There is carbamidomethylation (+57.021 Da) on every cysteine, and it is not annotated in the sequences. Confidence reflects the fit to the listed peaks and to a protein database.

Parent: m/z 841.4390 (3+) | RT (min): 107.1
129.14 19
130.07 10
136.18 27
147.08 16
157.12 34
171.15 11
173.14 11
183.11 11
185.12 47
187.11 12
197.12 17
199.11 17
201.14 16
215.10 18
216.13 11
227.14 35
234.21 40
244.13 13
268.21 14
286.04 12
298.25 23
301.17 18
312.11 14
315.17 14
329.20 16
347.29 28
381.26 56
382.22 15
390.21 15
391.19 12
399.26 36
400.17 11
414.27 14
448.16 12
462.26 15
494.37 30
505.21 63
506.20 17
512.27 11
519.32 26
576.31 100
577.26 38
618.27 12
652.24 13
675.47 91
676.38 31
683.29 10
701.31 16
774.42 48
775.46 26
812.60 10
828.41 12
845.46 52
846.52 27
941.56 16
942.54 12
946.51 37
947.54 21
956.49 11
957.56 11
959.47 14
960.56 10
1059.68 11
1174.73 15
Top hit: ALLTIGDQFPEYDLTAVVGGDLSK - 0.99
Modifications: none; Formula: C114H180N26O38; Precursor mass error: -0.0 ppm; Explained intensity: 68%; Bond coverage: 18 of 23; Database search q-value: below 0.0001; Protein: Alkyl hydroperoxide reductase C (MSMEG_4891, A0R1V9); Location: 2-25; Taxon: Mycolicibacterium smegmatis; Precursor neutral mass: 2521.295 Da; Stretches of unproven order: A1-L2, G6-Q8, P10-Y12
Fragment annotation:
147.08 → y1
234.21 → y2
347.29 → y3
462.26 → y4
519.32 → y5
576.31 → y6
675.47 → y7
774.42 → y8
845.46 → y9
946.51 → y10
1059.68 → y11
1174.73 → y12
185.12 → b2
298.25 → b3
399.26 → b4
512.27 → b5
812.60 → b8
959.47 → b9
129.14 → y1-H2O
329.20 → y3-H2O
828.41 → y9-NH3
381.26 → b4-H2O
494.37 → b5-H2O
941.56 → b9-H2O
157.12 → a2
136.18 → immonium Y
382.22 → b4-H2O isotope
400.17 → b4 isotope
577.26 → y6 isotope
676.38 → y7 isotope
775.46 → y8 isotope
846.52 → y9 isotope
947.54 → y10 isotope
960.56 → b9 isotope

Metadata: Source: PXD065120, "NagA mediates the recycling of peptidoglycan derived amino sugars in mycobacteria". The sample was obtained from Mycolicibacterium smegmatis. Experimental condition: material: whole cells; medium: Middlebrook 7H9; time: mid-exponential phase (OD600 0.8); genotype: wild type. Protein digestion was performed with trypsin. Source instrument: Orbitrap Fusion. Fragment tolerance: 0.5 m/z.